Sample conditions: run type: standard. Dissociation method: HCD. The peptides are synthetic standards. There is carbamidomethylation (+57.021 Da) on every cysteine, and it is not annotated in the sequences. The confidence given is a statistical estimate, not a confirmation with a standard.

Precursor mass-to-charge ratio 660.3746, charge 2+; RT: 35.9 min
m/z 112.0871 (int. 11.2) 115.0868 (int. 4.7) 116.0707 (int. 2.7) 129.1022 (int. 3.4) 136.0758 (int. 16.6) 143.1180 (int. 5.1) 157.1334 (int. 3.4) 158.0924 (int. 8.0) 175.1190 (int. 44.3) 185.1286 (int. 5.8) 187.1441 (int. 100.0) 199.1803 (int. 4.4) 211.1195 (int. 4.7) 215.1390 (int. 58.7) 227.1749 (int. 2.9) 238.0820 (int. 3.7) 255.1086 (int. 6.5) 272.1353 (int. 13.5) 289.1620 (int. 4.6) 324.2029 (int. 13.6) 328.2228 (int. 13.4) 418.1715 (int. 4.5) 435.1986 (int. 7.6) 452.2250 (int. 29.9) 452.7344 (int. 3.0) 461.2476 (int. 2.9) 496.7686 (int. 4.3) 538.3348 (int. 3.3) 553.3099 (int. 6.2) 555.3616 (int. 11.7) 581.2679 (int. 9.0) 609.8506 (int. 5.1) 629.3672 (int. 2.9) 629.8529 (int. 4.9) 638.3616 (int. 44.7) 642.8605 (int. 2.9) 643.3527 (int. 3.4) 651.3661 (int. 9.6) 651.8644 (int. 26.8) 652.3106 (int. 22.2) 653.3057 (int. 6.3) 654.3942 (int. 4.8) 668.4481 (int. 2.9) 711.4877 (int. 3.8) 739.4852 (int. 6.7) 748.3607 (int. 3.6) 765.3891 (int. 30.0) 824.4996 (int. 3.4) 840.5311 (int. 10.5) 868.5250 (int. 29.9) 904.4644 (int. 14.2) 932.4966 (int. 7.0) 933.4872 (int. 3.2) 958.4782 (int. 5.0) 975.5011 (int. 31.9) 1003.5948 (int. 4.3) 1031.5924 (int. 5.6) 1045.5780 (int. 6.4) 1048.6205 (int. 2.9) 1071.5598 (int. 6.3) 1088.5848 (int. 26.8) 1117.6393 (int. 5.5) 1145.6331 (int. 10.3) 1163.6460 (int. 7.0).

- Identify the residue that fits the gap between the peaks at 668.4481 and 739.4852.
  The observed gap, 71.0371, agrees with the residue mass of alanine (A), 71.0371.

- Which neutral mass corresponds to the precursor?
  It comes to 1318.735 Da, via (m/z − 1.00728) × 2.

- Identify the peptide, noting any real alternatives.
  TLLARLAEYNR
Est. probability: 0.99

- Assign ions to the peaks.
  y1 at 175.1190, y2 at 289.1620, y3 at 452.2250, y4 at 581.2679, y5 at 652.3106, y6 at 765.3891, y7^2+ at 461.2476, y8^2+ at 496.7686, y9^2+ at 553.3099, y10^2+ at 609.8506, b2 at 215.1390, b3 at 328.2228, b5 at 555.3616, b6 at 668.4481, b7 at 739.4852, b8 at 868.5250, b9 at 1031.5924, b10 at 1145.6331, y1-NH3 at 158.0924, y2-NH3 at 272.1353, y3-NH3 at 435.1986, y6-NH3 at 748.3607, y7-NH3 at 904.4644, y7-NH3^2+ at 452.7344, y8-NH3 at 975.5011, y9-NH3 at 1088.5848, b5-NH3 at 538.3348, a2 at 187.1441, a7 at 711.4877, a8 at 840.5311, a9 at 1003.5948, a10 at 1117.6393, parent-H2O^2+ at 651.3661, parent-NH3^2+ at 651.8644, int. LA-CO at 157.1334, int. LA at 185.1286, int. LL-CO at 199.1803, int. LL at 227.1749, immonium R-NH3 at 112.0871, immonium Y at 136.0758

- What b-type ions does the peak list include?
  b2, b3, b5, b6, b7, b8, b9 and b10.

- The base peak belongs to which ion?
  m/z 187.1441: a2, the first 2 residues (TL), charge 1+, minus CO.